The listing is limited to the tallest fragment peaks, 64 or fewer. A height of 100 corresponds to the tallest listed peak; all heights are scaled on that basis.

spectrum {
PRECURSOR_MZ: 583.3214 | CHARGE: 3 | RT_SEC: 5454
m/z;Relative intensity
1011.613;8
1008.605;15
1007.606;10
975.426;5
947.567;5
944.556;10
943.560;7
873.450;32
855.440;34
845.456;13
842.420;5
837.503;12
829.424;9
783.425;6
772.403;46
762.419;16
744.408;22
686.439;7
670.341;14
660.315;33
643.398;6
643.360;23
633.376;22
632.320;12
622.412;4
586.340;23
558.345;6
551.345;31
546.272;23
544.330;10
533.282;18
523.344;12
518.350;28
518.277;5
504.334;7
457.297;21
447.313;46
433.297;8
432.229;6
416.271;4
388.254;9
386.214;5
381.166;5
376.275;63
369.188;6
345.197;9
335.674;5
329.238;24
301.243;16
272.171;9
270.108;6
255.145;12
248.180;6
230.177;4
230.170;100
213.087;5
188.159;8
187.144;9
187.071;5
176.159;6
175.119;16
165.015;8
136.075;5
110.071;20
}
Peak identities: 376.275: y1 | 447.313: y2 | 518.350: y3 | 633.376: y4 | 762.419: y5 | 329.238: b1 | 457.297: b2 | 586.340: b3 | 643.360: b4 | 772.403: b5 | 873.450: b6 | 744.408: y5-H2O | 855.440: b6-H2O | 301.243: a1 | 558.345: a3 | 845.456: a6 | 187.071: internal-EG | 230.170: whole tag
Assignment: (tmt)-VQEGETIEDAAK(tmt) (almost certain, 99%)
Modifications: a TMT 6/10/11-plex tag on the N-terminus and a TMT 6/10/11-plex tag on K12 | Calculated mass: 1746.9405 Da | Precursor mass error: +1.0 ppm | Matched intensity: 55% | Observed mass: 1746.942 Da | Order taken from the database: none

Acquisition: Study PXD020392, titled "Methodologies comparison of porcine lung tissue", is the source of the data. Organism: Sus scrofa domesticus. Sample conditions: material: lung tissue; tmt mix: control and hydrogen sulfide inhalation lung samples; fraction: fraction 4. Protease for the digest: trypsin. Mass spectrometer: Orbitrap Fusion Lumos. Fragmentation method: HCD.